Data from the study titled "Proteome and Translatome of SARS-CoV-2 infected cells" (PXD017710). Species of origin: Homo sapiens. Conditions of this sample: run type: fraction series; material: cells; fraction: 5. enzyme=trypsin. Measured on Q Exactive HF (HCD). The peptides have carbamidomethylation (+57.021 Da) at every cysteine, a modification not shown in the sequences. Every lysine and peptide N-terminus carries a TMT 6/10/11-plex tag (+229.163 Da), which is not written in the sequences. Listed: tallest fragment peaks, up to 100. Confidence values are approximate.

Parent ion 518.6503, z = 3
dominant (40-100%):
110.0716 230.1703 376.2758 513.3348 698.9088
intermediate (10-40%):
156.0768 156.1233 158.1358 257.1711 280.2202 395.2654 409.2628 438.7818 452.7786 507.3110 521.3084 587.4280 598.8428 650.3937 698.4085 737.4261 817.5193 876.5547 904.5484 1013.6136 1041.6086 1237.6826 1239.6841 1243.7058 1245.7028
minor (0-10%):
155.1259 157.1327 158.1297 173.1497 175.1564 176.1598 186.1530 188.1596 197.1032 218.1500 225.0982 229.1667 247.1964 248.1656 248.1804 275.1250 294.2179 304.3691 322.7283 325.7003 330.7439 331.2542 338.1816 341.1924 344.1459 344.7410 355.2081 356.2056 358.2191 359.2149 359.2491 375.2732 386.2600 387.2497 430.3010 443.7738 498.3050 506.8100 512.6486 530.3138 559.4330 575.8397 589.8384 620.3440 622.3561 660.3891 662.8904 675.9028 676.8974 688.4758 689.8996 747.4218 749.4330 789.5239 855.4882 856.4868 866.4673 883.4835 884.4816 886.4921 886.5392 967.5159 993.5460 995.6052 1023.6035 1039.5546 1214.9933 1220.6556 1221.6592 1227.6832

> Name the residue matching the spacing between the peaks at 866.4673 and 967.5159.
The gap equals 101.0486 and corresponds to threonine (T), which has a residue mass of 101.0477.

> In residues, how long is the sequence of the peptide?
It has 7 residues.

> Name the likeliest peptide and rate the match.
* KTESHHK (confidence 99%)

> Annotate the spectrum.
immonium H 110.0716; int. SH-CO 197.1032; int. SH 225.0982; cleaved tag 230.1703; y2 2+ 257.1711; int. HH 275.1250; b1 2+ 294.2179; y3 2+ 325.7003; b2 2+ 344.7410; y1-NH3 359.2491; y1 376.2758; b3 2+ 409.2628; b4-H2O 2+ 443.7738; b4 2+ 452.7786; p-H2O 3+ 512.6486; y2 513.3348; b5 2+ 521.3084; a1 559.4330; b1 587.4280; b6 2+ 589.8384; y3 650.3937; b2 688.4758; y4 737.4261; a3 789.5239; b3 817.5193; y5 866.4673; a4 876.5547; b4-H2O 886.5392; b4 904.5484; y6 967.5159; a5 1013.6136; b5-H2O 1023.6035; b5 1041.6086

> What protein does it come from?
Histone H2A type 1-B/E (H2AC4, P04908), residues 120 to 126 (other genes whose proteins hold it: 7).